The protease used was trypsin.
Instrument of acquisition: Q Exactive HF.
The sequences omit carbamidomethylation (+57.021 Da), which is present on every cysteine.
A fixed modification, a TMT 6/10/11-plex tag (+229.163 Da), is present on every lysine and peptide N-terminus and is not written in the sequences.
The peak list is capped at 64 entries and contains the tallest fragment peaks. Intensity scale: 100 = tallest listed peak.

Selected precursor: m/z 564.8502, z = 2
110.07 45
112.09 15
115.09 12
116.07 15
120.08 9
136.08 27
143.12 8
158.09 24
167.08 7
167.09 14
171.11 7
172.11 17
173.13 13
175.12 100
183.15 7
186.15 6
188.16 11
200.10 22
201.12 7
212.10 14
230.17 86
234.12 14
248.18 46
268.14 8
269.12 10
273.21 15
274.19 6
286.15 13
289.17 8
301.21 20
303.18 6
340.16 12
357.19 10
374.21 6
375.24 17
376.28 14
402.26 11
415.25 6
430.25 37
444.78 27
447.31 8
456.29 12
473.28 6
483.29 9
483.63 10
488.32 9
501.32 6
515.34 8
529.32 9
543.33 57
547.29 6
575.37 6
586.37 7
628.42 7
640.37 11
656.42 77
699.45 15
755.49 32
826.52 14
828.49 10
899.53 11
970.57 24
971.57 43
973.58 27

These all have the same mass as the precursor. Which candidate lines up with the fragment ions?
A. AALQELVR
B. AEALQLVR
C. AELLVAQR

C (AELLVAQR).

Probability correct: 99%
Explained peaks: 112.09 [immonium R-NH3], 158.09 [y1-NH3], 175.12 [y1], 230.17 [cleaved tag], 273.21 [a1], 286.15 [y2-NH3], 301.21 [b1], 303.18 [y2], 357.19 [y3-NH3], 374.21 [y3], 402.26 [a2], 430.25 [b2], 473.28 [y4], 515.34 [a3], 543.33 [b3], 586.37 [y5], 628.42 [a4], 656.42 [b4], 699.45 [y6], 755.49 [b5], 826.52 [b6], 828.49 [y7]